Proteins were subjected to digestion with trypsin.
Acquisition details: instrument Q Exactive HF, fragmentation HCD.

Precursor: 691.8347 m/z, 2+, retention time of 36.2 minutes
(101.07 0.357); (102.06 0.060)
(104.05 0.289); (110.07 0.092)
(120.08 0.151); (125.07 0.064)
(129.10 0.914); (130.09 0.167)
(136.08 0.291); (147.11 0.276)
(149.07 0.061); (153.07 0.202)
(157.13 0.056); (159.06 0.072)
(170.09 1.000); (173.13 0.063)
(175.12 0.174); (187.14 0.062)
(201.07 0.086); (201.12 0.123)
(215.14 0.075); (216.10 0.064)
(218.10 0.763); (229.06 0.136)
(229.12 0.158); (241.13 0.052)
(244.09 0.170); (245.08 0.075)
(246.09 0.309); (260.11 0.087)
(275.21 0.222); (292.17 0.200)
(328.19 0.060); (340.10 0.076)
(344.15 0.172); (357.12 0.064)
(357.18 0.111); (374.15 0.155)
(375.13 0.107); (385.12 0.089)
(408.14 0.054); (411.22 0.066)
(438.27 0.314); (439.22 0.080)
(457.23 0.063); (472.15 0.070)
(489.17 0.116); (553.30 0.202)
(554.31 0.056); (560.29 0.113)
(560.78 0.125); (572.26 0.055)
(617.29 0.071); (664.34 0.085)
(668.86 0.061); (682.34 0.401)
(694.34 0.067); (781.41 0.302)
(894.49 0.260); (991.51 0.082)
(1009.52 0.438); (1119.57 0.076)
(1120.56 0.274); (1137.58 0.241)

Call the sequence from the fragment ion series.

The precursor has m/z 691.8347 and charge 2+, which gives a neutral mass of 1381.655 Da.

Beginning at water plus a proton (19.018), read the y ions from the C-terminus:
y1 147.11: +128.09 = K
y2 275.21: +128.10 = K
y3 438.27: +163.06 = Y
y4 553.30: +115.03 = D
y5 682.34: +129.04 = E
y6 781.41: +99.07 = V
y7 894.49: +113.08 = L/I
y8 1009.52: +115.03 = D
y9 1137.58: +128.06 = Q
Taking the last y ion from MH+ leaves 245.08 = a gap (could be M + N, in either order)

Series: b; read from: N-terminus; start: a proton (1.007):
b2 246.09: +245.08 = a gap (could be M + N, in either order)
b3 374.15: +128.06 = Q
b4 489.17: +115.02 = D

Together the steps give [245.08]QDLVEDYKK, with each open stretch written as its mass. L = Leu or Ile.

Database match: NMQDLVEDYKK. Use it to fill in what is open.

245.08 Da is NM, whose residues add up to 245.083.
The whole peptide comes to 1381.655 Da, against 1381.655 measured.

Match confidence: secure
Fragment matches: 147.11 is y1; 275.21 is y2; 438.27 is y3; 553.30 is y4; 682.34 is y5; 781.41 is y6; 894.49 is y7; 1009.52 is y8; 1137.58 is y9; 246.09 is b2; 374.15 is b3; 489.17 is b4; 129.10 is y1-H2O; 130.09 is y1-NH3; 664.34 is y5-H2O; 991.51 is y8-H2O; 1119.57 is y9-H2O; 1120.56 is y9-NH3; 560.29 is y9-H2O(2+); 560.78 is y9-NH3(2+); 229.06 is b2-NH3; 357.12 is b3-NH3; 472.15 is b4-NH3; 218.10 is a2; 201.12 is DL-CO internal; 216.10 is QD-CO internal; 229.12 is DL internal; 244.09 is QD internal; 245.08 is ED internal; 260.11 is MQ internal; 292.17 is YK internal; 328.19 is DLV internal; 344.15 is VED internal; 357.18 is QDL internal; 375.13 is MQD internal; 408.14 is EDY internal; 457.23 is DLVE internal; 101.07 is imm. Q; 102.06 is imm. E; 104.05 is imm. M; 136.08 is imm. Y